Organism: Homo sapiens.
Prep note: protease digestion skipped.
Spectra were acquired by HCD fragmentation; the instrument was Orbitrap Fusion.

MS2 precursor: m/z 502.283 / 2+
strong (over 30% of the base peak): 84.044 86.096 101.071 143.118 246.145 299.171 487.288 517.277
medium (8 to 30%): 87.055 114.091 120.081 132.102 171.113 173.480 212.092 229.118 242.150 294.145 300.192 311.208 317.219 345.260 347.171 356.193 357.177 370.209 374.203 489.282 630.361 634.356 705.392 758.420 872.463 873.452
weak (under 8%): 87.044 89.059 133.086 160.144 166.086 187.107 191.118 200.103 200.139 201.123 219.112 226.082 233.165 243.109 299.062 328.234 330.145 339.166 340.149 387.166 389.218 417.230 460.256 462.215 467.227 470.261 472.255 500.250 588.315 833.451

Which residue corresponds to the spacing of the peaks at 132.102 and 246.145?
The observed gap, 114.043, agrees with the residue mass of asparagine (N), 114.043.

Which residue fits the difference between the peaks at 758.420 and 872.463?
The peaks are 114.043 apart, matching asparagine (N) with residue mass 114.043.

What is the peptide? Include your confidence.
* GLQAFLQNL	0.99

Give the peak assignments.
84.044 (immonium Q-NH3), 86.096 (immonium L/I), 87.055 (immonium N), 101.071 (immonium Q), 114.091 (y_1-H2O+), 120.081 (immonium F), 132.102 (y_1+), 143.118 (a_2+), 171.113 (b_2+), 191.118 (internal AF-CO), 200.103 (internal QA), 219.112 (internal AF), 229.118 (y_2-NH3+), 242.150 (internal LQ), 243.109 (internal QN), 246.145 (y_2+), 299.171 (b_3+), 347.171 (internal QAF), 356.193 (y_3-H2O+), 357.177 (y_3-NH3+), 370.209 (b_4+), 374.203 (y_3+), 389.218 (internal FLQ), 460.256 (internal LQAF), 470.261 (y_4-NH3+), 487.288 (y_4+), 489.282 (a_5+), 500.250 (b_5-NH3+), 517.277 (b_5+), 630.361 (b_6+), 634.356 (y_5+), 705.392 (y_6+), 758.420 (b_7+), 833.451 (y_7+), 872.463 (b_8+)

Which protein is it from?
Sorting nexin-16 (SNX16, P57768), residues 187 to 195.

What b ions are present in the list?
b2, b3, b4, b5, b6, b7 and b8.

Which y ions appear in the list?
y1, y2, y3, y4, y5, y6 and y7.